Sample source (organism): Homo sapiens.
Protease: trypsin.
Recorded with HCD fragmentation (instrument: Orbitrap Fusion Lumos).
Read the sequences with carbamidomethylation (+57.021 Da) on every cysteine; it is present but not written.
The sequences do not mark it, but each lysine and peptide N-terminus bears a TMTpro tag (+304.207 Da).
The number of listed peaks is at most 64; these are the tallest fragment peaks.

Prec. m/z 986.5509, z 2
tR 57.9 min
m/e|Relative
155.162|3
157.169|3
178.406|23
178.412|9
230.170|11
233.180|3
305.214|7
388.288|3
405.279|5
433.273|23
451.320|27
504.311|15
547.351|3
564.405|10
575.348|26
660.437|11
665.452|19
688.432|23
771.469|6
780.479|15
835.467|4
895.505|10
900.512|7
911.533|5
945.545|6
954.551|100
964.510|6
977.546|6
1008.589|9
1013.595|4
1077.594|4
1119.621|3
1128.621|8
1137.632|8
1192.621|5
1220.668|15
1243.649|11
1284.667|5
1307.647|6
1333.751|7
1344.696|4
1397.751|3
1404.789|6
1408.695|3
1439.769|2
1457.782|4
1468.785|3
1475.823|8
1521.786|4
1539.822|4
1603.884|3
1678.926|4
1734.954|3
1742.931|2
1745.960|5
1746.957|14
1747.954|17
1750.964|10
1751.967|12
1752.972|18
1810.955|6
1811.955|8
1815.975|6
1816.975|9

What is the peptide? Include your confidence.
QAAIM(+15.99)ELDDTLK - 0.99

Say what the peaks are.
m/z 305.214: whole tag
m/z 405.279: a1
m/z 433.273: b1
m/z 451.320: y1
m/z 504.311: b2
m/z 547.351: a3
m/z 564.405: y2
m/z 575.348: b3
m/z 660.437: a4
m/z 665.452: y3
m/z 688.432: b4
m/z 771.469: b5-CH4SO
m/z 780.479: y4
m/z 835.467: b5
m/z 895.505: y5
m/z 900.512: b6-CH4SO
m/z 954.551: prec-CH4SO^2
m/z 964.510: b6
m/z 977.546: prec-H2O^2
m/z 1008.589: y6
m/z 1013.595: b7-CH4SO
m/z 1077.594: b7
m/z 1119.621: y7-H2O
m/z 1128.621: b8-CH4SO
m/z 1137.632: y7
m/z 1192.621: b8
m/z 1220.668: y8-CH4SO
m/z 1243.649: b9-CH4SO
m/z 1284.667: y8
m/z 1307.647: b9
m/z 1333.751: y9-CH4SO
m/z 1344.696: b10-CH4SO
m/z 1397.751: y9
m/z 1404.789: y10-CH4SO
m/z 1408.695: b10
m/z 1457.782: b11-CH4SO
m/z 1468.785: y10
m/z 1475.823: y11-CH4SO
m/z 1521.786: b11
m/z 1539.822: y11

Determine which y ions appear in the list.
y1, y2, y3, y4, y5, y6, y7, y8, y9, y10 and y11.

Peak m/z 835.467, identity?
You are looking at b5 at m/z 835.467, which corresponds to the first 5 residues (QAAIM), charge 1+.